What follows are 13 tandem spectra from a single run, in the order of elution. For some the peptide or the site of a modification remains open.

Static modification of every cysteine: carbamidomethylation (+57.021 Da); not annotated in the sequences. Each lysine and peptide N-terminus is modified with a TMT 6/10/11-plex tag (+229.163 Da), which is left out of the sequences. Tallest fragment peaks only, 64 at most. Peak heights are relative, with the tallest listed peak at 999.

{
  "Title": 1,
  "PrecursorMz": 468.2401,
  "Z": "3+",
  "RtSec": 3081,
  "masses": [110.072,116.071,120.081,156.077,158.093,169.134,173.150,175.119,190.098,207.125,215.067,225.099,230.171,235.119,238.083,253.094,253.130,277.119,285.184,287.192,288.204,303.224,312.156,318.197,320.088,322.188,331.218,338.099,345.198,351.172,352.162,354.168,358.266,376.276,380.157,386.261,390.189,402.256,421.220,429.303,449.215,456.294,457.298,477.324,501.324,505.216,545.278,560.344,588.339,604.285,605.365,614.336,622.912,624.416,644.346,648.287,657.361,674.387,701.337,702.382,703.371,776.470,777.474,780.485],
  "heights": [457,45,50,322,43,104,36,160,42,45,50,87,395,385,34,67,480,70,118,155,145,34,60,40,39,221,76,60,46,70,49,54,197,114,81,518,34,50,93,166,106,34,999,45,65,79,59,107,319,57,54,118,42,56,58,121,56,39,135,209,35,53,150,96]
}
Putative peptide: GVAMNPVDHPH - 99%
PTMs: only the fixed ones | Source protein: Large ribosomal subunit protein uL2B (RPL2B, P0CX46) | Observed mass: 1401.698 Da | Cleavage: one end was not made by the enzyme | Residues the ladder does not order: none
Ion assignments:
- b3, 457.298
- b2, 386.261
- y2, 253.130
- imm. H, 110.072
- intact tag, 230.171
- y2-H2O, 235.119
- y1, 156.077
- b4, 588.339
- b5, 702.382
- a2, 358.266
- a3, 429.303
- b1, 287.192
- y6, 701.337
- a4, 560.344
- int(PVDH), 449.215
- int(DH-CO), 225.099
- y4, 505.216
- y6²⁺, 351.172
- int(DH), 253.094
- int(PVD), 312.156
- y5, 604.285
- int(VDH), 352.162
- a5, 674.387
- y3, 390.189

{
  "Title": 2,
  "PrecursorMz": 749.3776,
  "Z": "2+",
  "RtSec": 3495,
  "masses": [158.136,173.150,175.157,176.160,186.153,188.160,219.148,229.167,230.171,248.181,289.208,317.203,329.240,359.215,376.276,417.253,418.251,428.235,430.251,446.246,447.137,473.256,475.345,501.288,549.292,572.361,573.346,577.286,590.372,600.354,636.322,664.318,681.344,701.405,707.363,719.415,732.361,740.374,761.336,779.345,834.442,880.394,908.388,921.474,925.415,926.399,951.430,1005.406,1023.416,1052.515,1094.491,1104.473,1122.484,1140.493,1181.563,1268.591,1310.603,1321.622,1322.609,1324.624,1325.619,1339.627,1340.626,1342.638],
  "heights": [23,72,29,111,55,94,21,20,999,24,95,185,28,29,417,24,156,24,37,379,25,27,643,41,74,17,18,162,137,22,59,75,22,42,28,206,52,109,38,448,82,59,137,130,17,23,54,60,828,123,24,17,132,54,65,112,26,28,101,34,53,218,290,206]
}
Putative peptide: SEMSDEDVK - 99%
PTMs: only the fixed ones | Source protein: Elongation factor 2 (EFT1, P32324) | Observed mass: 1496.741 Da | Cleavage: one end was not made by the enzyme | Residues the ladder does not order: none
Ion assignments:
- intact tag, 230.171
- b7, 1023.416
- y2, 475.345
- b5, 779.345
- y1, 376.276
- b2, 446.246
- y4, 719.415
- b1, 317.203
- b3, 577.286
- a2, 418.251
- y3, 590.372
- b6, 908.388
- b8, 1122.484
- y6, 921.474
- y7, 1052.515
- p-H2O²⁺, 740.374
- a1, 289.208
- y5, 834.442
- b4, 664.318
- a3, 549.292
- y8, 1181.563
- b7-H2O, 1005.406
- a6, 880.394
- a4, 636.322
- y4-H2O, 701.405
- b5-H2O, 761.336
- int(SDED), 447.137
- a8, 1094.491
- b2-H2O, 428.235
- y3-NH3, 573.346
- y3-H2O, 572.361
- b8-H2O, 1104.473

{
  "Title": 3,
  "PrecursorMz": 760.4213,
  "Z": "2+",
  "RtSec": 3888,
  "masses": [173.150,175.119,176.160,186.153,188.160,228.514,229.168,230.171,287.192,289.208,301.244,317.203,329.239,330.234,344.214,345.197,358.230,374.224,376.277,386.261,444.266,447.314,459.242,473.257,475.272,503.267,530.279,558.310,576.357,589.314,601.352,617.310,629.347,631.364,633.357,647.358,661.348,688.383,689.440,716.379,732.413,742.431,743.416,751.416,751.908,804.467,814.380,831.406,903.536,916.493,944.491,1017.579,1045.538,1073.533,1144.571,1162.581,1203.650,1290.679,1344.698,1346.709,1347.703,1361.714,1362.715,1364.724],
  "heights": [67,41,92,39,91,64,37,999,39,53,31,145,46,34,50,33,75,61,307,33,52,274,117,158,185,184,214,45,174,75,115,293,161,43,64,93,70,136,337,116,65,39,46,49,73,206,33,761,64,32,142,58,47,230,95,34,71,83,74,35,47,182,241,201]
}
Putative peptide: SGENVDIEAK - 99%
PTMs: only the fixed ones | Source protein: Single-stranded nucleic acid-binding protein (SBP1, P10080) | Observed mass: 1518.828 Da | Cleavage: one end was not made by the enzyme | Residues the ladder does not order: none
Ion assignments:
- intact tag, 230.171
- b6, 831.406
- y4, 689.440
- y1, 376.277
- b4, 617.310
- y2, 447.314
- b8, 1073.533
- y5, 804.467
- a3, 475.272
- b3, 503.267
- y3, 576.357
- b1, 317.203
- b7, 944.491
- a5, 688.383
- b5, 716.379
- b9, 1144.571
- a4, 589.314
- p-NH3²⁺, 751.908
- y9, 1203.650
- y6, 903.536
- b2, 374.224
- y7, 1017.579
- a1, 289.208
- p-H2O²⁺, 751.416
- a8, 1045.538
- b6-NH3, 814.380
- a7, 916.493

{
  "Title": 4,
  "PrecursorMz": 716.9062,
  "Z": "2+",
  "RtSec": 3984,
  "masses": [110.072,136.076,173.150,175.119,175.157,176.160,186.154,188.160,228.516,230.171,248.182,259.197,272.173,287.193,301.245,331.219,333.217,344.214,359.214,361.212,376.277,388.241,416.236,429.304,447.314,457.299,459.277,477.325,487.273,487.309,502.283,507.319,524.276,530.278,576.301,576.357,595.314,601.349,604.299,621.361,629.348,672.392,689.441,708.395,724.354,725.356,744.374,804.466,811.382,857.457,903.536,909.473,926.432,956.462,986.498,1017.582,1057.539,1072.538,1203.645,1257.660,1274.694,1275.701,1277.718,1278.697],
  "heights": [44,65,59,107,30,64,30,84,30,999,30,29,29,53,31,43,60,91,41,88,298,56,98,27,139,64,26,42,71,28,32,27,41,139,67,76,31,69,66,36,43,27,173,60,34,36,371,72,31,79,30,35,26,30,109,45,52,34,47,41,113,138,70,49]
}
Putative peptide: GENVDIEAK - 99%
PTMs: only the fixed ones | Source protein: Single-stranded nucleic acid-binding protein (SBP1, P10080) | Observed mass: 1431.798 Da | Cleavage: one end was not made by the enzyme | Residues the ladder does not order: none
Ion assignments:
- intact tag, 230.171
- b5, 744.374
- y1, 376.277
- y4, 689.441
- y2, 447.314
- b3, 530.278
- b7, 986.498
- b2, 416.236
- b6, 857.457
- y3, 576.357
- y5, 804.466
- a4, 601.349
- p-NH3²⁺, 708.395
- a2, 388.241
- b1, 287.193
- b8, 1057.539
- y7, 1017.582
- b4, 629.348
- a3, 502.283
- y6, 903.536
- a1, 259.197
- y2-H2O, 429.304

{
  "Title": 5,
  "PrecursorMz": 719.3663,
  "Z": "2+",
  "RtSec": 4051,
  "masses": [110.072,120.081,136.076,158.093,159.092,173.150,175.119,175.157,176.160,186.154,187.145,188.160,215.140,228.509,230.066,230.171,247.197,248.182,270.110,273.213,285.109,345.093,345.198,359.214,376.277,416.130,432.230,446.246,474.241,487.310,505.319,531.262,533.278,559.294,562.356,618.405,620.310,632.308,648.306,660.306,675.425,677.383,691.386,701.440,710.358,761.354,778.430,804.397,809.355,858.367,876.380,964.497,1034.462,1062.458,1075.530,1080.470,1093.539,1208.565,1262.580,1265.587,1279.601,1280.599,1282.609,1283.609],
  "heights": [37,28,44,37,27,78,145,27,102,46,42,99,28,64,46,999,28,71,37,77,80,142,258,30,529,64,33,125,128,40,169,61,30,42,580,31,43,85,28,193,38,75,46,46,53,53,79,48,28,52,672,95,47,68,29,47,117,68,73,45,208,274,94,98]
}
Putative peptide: DEGETDWK - 99%
PTMs: only the fixed ones | Source protein: Inorganic pyrophosphatase (IPP1, P00817) | Observed mass: 1436.718 Da | Cleavage: one end was not made by the enzyme | Residues the ladder does not order: none
Ion assignments:
- intact tag, 230.171
- b6, 876.380
- y2, 562.356
- y1, 376.277
- b1, 345.198
- b4, 660.306
- b2, 474.241
- a2, 446.246
- y7, 1093.539
- y6, 964.497
- a4, 632.308
- y4, 778.430
- y3, 677.383
- b7, 1062.458
- b3, 531.262
- b5, 761.354
- p-H2O²⁺, 710.358
- b6-H2O, 858.367
- a7, 1034.462
- y7-H2O, 1075.530
- imm. W, 159.092

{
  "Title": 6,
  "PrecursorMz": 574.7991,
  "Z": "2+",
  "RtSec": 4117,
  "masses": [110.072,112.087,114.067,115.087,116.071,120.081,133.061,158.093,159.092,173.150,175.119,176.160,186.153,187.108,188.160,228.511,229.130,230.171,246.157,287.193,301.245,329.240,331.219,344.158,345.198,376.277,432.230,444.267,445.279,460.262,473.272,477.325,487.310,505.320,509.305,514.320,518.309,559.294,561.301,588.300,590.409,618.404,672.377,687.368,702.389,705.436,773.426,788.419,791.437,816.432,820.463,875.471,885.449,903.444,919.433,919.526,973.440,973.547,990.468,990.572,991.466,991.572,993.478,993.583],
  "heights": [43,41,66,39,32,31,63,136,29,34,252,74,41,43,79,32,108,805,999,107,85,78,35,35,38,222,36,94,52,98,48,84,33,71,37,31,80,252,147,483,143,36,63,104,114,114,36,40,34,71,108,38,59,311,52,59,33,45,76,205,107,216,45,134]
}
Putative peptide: GWDVTDAR - 99%
PTMs: only the fixed ones | Source protein: Elongation factor 2 (EFT1, P32324) | Observed mass: 1147.584 Da | Cleavage: one end was not made by the enzyme | Residues the ladder does not order: none
Ion assignments:
- y2, 246.157
- intact tag, 230.171
- b3, 588.300
- b6, 903.444
- y1, 175.119
- y5, 561.301
- y1-NH3, 158.093
- y2-NH3, 229.130
- b1, 287.193
- b4, 687.368
- a2, 445.279
- b2, 473.272
- imm. R-NH3, 112.087
- b5, 788.419
- y3-NH3, 344.158
- imm. W, 159.092

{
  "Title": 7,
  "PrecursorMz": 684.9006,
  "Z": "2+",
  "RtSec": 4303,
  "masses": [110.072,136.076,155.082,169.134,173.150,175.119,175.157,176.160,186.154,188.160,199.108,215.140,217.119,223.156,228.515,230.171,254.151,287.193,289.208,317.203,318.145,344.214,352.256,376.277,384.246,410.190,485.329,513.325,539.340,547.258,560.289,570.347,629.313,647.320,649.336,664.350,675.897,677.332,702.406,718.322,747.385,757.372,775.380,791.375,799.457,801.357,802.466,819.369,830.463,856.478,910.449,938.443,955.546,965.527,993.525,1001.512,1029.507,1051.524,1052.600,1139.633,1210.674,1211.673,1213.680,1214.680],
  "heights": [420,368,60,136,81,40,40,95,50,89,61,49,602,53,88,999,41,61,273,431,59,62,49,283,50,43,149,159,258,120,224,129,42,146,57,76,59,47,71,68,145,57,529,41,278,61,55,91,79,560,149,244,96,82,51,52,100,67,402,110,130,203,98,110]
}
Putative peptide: SPVGPYYK - 99%
PTMs: only the fixed ones | Source protein: Branched-chain-amino-acid aminotransferase, mitochondrial (BAT1, P38891) | Observed mass: 1367.787 Da | Cleavage: one end was not made by the enzyme | Residues the ladder does not order: none
Ion assignments:
- intact tag, 230.171
- y5, 856.478
- b1, 317.203
- y7, 1052.600
- imm. Y, 136.076
- y1, 376.277
- y4, 799.457
- a1, 289.208
- y2, 539.340
- b3, 513.325
- a3, 485.329
- b4, 570.347
- y6, 955.546
- a7, 965.527
- b6, 830.463
- y3, 702.406
- p-H2O²⁺, 675.897
- int(GPY), 318.145
- a6, 802.466
- b7, 993.525
- int(PVGPYY), 677.332
- int(PVG), 254.151

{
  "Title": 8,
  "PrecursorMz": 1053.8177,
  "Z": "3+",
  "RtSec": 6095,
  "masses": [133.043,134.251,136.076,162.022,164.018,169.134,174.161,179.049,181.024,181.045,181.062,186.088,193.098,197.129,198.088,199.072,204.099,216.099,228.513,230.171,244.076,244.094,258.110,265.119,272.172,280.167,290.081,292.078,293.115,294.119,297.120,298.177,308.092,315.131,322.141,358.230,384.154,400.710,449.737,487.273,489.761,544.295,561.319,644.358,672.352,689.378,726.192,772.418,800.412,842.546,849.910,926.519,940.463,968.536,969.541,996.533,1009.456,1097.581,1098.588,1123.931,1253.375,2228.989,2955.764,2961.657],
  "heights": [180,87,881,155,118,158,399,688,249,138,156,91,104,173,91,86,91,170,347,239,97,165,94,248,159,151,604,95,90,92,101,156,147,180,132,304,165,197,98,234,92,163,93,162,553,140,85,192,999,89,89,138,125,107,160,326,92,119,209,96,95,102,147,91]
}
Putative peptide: QEGQQPVTSQEGQSVADQIGATGYYEC - 90%
PTMs: only the fixed ones | Source protein: GTP-binding protein RHO1 (RHO1, P06780) | Observed mass: 3158.431 Da | Cleavage: one end was not made by the enzyme | Residues the ladder does not order: P6-V7, S9-Y25
Ion assignments:
- b5, 800.412
- imm. Y, 136.076
- y1, 179.049
- y2-H2O, 290.081
- b4, 672.352
- b7, 996.533
- b1, 358.230
- intact tag, 230.171
- b2, 487.273
- a5, 772.418
- int(EGQ), 315.131
- imm. C(cam), 133.043
- int(GYY), 384.154
- b3, 544.295
- a4, 644.358
- int(PVT), 298.177
- int(PVT-H2O), 280.167
- y2, 308.092
- int(TGY), 322.141
- b8, 1097.581
- a7, 968.536
- int(EGQ-H2O), 297.120

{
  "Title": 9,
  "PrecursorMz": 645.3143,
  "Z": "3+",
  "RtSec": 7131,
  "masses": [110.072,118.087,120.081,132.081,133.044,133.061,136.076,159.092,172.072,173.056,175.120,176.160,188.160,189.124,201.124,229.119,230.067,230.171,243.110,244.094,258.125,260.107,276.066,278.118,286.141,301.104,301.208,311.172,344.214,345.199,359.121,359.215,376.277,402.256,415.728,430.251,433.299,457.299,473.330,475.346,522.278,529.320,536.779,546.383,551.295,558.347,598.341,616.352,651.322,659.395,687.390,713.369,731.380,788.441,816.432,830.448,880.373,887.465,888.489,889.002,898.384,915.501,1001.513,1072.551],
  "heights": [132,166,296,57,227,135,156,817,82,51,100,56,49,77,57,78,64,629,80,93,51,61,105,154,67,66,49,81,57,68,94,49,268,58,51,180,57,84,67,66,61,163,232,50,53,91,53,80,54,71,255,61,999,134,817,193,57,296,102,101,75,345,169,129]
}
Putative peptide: AEVSDVGNAILDGADCV - 99%
PTMs: only the fixed ones | Source protein: Pyruvate kinase 1 (CDC19, P00549) | Observed mass: 1932.921 Da | Cleavage: one end was not made by the enzyme | Residues the ladder does not order: I10-D15
Ion assignments:
- b5, 731.380
- intact tag, 230.171
- b7, 887.465
- imm. C(cam), 133.044
- b6, 830.448
- b2, 430.251
- b8, 1001.513
- y1, 118.087
- b3, 529.320
- y2, 278.118
- b9, 1072.551
- int(DGAD), 359.121
- int(DGA), 244.094
- int(GNA), 243.110
- b4, 616.352
- int(LDG), 286.141
- b5-H2O, 713.369
- y2-H2O, 260.107
- a2, 402.256
- b4-H2O, 598.341
- b1, 301.208

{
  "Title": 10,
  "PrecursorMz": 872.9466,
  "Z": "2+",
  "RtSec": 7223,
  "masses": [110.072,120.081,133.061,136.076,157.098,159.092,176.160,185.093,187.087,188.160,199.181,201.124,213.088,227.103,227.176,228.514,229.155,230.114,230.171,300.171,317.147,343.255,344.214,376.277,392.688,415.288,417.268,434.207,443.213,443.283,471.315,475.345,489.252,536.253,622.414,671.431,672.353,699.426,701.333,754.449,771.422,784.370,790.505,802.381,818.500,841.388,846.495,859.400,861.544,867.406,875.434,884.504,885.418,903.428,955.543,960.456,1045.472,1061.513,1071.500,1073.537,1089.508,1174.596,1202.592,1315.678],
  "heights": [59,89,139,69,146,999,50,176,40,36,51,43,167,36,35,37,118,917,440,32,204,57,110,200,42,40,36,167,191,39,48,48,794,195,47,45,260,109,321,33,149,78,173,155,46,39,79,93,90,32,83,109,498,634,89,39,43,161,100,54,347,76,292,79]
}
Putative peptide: GSDPDTTWLIISPN - 99%
PTMs: only the fixed ones | Source protein: Actin-binding protein (ABP1, P15891) | Observed mass: 1743.879 Da | Cleavage: one end was not made by the enzyme | Residues the ladder does not order: G1-D3, P4-D5
Ion assignments:
- imm. W, 159.092
- y2, 230.114
- b3, 489.252
- b7, 903.428
- b7-H2O, 885.418
- intact tag, 230.171
- b8, 1089.508
- b5, 701.333
- b9, 1202.592
- y3, 317.147
- int(SP), 185.093
- y2-NH3, 213.088
- a8, 1061.513
- b6, 802.381
- int(SP-CO), 157.098
- y1, 133.061
- b8-H2O, 1071.500
- a7, 875.434
- b10, 1315.678
- b6-H2O, 784.370
- a9, 1174.596
- int(LI-CO), 199.181
- int(IS), 201.124
- int(LI), 227.176
- int(WL), 300.171

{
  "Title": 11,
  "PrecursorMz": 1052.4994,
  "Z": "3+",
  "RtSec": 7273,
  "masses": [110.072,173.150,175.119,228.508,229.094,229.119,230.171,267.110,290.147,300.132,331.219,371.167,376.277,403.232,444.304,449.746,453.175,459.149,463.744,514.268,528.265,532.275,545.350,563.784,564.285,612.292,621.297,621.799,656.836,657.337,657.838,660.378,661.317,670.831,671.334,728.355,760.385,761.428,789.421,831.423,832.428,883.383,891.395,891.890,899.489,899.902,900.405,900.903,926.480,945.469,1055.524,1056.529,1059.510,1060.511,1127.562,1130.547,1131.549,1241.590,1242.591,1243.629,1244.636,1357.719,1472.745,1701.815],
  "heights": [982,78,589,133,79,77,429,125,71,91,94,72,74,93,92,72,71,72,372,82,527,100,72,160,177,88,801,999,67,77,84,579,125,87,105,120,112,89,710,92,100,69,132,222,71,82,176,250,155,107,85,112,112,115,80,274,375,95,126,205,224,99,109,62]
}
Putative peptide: TLTDEHEADVN[+0.9840]NDDIIANNAVEEIDR - 35%; or TLTDEHEADVNN[+0.9840]DDIIANNAVEEIDR - 30%; or TLTDEHEADVNNDDIIANNAVEEIDR at M+1 - 15%
Observed mass: 3154.476 Da
Ion assignments (first sequence):
- b9²⁺ 13C, 621.799
- imm. H, 110.072
- b9²⁺, 621.297
- b5, 789.421
- y1, 175.119
- b4, 660.378
- b7²⁺, 528.265
- intact tag, 230.171
- y10 13C, 1131.549
- b6²⁺, 463.744
- y10, 1130.547
- y11 13C, 1244.636
- b14-H2O²⁺ 13C, 891.890
- y11, 1243.629
- b8²⁺ 13C, 564.285
- b8²⁺, 563.784
- b6, 926.480
- b14-H2O²⁺, 891.395
- b9 13C, 1242.591
- int(EH), 267.110
- y5, 661.317
- y9 13C, 1060.511
- b7 13C, 1056.529
- y6, 760.385
- y9, 1059.510
- y8, 945.469
- b10²⁺ 13C, 671.334
- y4, 532.275
- b9, 1241.590
- b1, 331.219
- y3, 403.232
- y7, 831.423
- b2, 444.304
- int(ANN), 300.132
- a5, 761.428
- b9-H2O²⁺, 612.292
- b10²⁺, 670.831
- b7, 1055.524
- y4-H2O, 514.268
- int(NN), 229.094
- int(DI), 229.119
- b3, 545.350
- int(ANNA), 371.167
- y2, 290.147
- int(HEAD), 453.175

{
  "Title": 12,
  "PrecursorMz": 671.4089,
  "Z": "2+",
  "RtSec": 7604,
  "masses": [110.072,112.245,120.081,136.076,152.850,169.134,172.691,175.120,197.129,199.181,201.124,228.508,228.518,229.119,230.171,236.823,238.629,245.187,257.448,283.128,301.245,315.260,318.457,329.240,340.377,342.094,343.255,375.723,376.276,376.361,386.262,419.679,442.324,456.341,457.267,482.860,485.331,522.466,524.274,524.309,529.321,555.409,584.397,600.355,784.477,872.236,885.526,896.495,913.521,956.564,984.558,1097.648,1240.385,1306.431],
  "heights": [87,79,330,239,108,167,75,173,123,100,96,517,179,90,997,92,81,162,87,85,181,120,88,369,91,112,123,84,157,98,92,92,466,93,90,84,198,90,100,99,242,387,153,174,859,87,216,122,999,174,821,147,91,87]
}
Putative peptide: VILDNEALLL - 99%
PTMs: only the fixed ones | Source protein: Prohibitin-2 (PHB2, P50085) | Observed mass: 1340.803 Da | Cleavage: one end was not made by the enzyme | Residues the ladder does not order: D4-N5
Ion assignments:
- b6, 913.521
- intact tag, 230.171
- b5, 784.477
- b7, 984.558
- b2, 442.324
- b3, 555.409
- b1, 329.240
- a6, 885.526
- a1, 301.245
- a7, 956.564
- y2, 245.187
- b8, 1097.648
- b6-NH3, 896.495
- int(LD-CO), 201.124
- int(LD), 229.119

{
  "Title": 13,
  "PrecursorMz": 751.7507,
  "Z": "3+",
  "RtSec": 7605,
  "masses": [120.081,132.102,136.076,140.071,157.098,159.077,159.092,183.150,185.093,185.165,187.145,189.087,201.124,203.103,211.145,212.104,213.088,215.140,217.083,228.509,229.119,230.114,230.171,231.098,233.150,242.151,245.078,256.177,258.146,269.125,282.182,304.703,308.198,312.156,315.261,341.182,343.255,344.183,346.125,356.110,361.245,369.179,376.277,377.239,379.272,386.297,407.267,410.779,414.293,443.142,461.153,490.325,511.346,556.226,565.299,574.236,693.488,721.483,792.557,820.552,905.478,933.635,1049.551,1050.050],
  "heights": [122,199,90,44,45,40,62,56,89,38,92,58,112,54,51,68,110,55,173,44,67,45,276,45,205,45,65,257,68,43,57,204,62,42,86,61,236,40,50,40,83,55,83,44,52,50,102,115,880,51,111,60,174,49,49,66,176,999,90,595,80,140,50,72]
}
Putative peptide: LAPPLVISEEDLQTGVETI - 90%
PTMs: only the fixed ones | Source protein: Ornithine aminotransferase (CAR2, P07991) | Observed mass: 2252.230 Da | Cleavage: one end was not made by the enzyme | Residues the ladder does not order: P4-L5, S8-E17
Ion assignments:
- b5, 721.483
- b2, 414.293
- b6, 820.552
- intact tag, 230.171
- b1, 343.255
- y2, 233.150
- y1, 132.102
- a5, 693.488
- b3, 511.346
- int(SE), 217.083
- b7, 933.635
- int(IS), 201.124
- int(SEED), 461.153
- int(ET-H2O), 213.088
- int(PPLV), 407.267
- a6, 792.557
- a1, 315.261
- int(QT-H2O), 212.104
- int(TGV), 258.146
- int(DL), 229.119
- int(ED), 245.078
- int(PPL), 308.198
- int(SE-CO), 189.087
- int(PL-CO), 183.150
- y2-H2O, 215.140
- int(ET-CO), 203.103
- int(PL), 211.145
- int(SEE), 346.125
- a2, 386.297
- int(GV), 157.098
- int(LQ), 242.151
- int(QT), 230.114
- int(ET), 231.098
- int(TG), 159.077
- y3-H2O, 344.183

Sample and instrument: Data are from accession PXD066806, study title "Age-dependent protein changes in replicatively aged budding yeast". Origin (species): Saccharomyces cerevisiae. Conditions of this sample: strain: BY4743 (diploid); material: isolated nuclei. Cleavage enzyme: trypsin. Tandem mass spectra were obtained on Q Exactive.